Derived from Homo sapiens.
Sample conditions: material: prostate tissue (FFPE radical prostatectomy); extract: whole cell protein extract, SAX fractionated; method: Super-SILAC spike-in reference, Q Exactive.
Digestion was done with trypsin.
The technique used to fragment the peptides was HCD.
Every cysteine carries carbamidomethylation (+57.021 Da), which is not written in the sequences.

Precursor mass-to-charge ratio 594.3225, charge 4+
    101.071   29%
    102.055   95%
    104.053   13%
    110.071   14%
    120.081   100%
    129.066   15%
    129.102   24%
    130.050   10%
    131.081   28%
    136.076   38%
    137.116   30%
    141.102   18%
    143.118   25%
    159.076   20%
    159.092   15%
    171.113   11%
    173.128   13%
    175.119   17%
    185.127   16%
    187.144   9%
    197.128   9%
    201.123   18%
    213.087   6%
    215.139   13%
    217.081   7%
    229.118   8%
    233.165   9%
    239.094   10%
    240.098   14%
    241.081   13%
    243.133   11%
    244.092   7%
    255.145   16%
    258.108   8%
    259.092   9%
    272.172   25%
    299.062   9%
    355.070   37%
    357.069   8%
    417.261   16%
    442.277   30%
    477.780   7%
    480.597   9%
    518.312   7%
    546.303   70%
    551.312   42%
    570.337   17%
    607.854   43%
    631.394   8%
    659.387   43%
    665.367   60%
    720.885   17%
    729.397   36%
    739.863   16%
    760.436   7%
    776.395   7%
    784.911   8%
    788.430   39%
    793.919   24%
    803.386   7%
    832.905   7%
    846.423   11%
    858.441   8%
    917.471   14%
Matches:
1. RLFELEEQDLFRDIQGLPR - 99%
Formula: C106H168N30O32; Bond coverage: 14 of 18; Residues the ladder does not order: R1-F3, R12-D13, G16-L17
Labelled peaks:
* 101.071 = immonium Q
* 102.055 = immonium E
* 120.081 = immonium F
* 143.118 = int GL-CO
* 171.113 = int GL
* 175.119 = y1
* 201.123 = int DL-CO
* 215.139 = int EL-CO
* 229.118 = int DL
* 240.098 = int EQ-H2O
* 241.081 = int EE-H2O
* 243.133 = int EL
* 244.092 = int QD
* 255.145 = y2-NH3
* 258.108 = int EQ
* 259.092 = int EE
* 272.172 = y2
* 417.261 = b3
* 442.277 = y4
* 477.780 = y8 2+
* 518.312 = a4
* 546.303 = b4
* 551.312 = y9 2+
* 570.337 = y5
* 607.854 = y10 2+
* 631.394 = a5
* 659.387 = b5
* 665.367 = y11 2+
* 720.885 = y12-NH3 2+
* 729.397 = y12 2+
* 760.436 = a6
* 784.911 = y13-H2O 2+
* 788.430 = b6
* 793.919 = y13 2+
* 846.423 = b13 2+
* 858.441 = y14 2+
* 917.471 = b7